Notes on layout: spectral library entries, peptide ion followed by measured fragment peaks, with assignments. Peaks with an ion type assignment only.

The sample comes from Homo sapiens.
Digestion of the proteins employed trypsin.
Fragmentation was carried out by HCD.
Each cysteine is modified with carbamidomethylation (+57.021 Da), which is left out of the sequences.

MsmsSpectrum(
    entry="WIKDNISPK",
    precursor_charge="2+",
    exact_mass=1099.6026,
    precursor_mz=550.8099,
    mz=[129.10,130.09,147.11,159.09,226.15,244.17,272.18,300.17,331.20,401.23,558.33,673.35,801.45,914.53],
    intensity=[50,9,18,39,14,49,92,8,20,9,19,37,100,22],
    annotation=["y1-H2O+","y1-NH3+","y1+","imm. W","y2-H2O+","y2+","a2+","b2+","y3+","y7++","y5+","y6+","y7+","y8+"]
)
Confidence: firm, 99%

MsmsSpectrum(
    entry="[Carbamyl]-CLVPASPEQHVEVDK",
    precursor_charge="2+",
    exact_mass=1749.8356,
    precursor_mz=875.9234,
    mz=[133.04,147.11,169.10,176.05,204.04,256.13,262.14,317.13,416.20,490.25,540.77,584.29,591.29,668.33,720.33,726.38,854.44,1080.53,1167.57,1238.61,1317.64,1335.65],
    intensity=[6,7,5,10,68,9,5,100,6,6,7,6,6,12,5,13,6,20,9,6,7,68],
    annotation=["imm. C(cam)","y1+","int PA","a1+","b1+","int PAS","y2+","b2+","b3+","y4+","y9++","b5+","int PEQHV","y12++","int PEQHVE","y6+","y7+","y9+","y10+","y11+","y12-H2O+","y12+"]
)
Confidence: firm, 99%

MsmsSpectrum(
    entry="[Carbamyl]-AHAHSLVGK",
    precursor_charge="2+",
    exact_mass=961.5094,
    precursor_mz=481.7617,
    mz=[129.10,130.09,147.11,181.11,186.12,187.11,204.13,209.10,252.11,274.12,303.20,323.15,338.18,409.22,424.74,437.25,460.20,503.32,529.23,547.24,640.38,642.31,660.32,711.42],
    intensity=[95,43,51,22,28,12,100,49,60,24,35,35,68,12,36,17,23,24,32,46,33,28,17,41],
    annotation=["y1-H2O+","y1-NH3+","y1+","int HA-CO","y2-H2O+","y2-NH3+","y2+","int HA","b2+","b5++","y3+","b3+","int HSL","int AHSL","y8++","int HSLV","b4+","y5+","b5-H2O+","b5+","y6+","b6-H2O+","b6+","y7+"]
)
Confidence: firm, 99%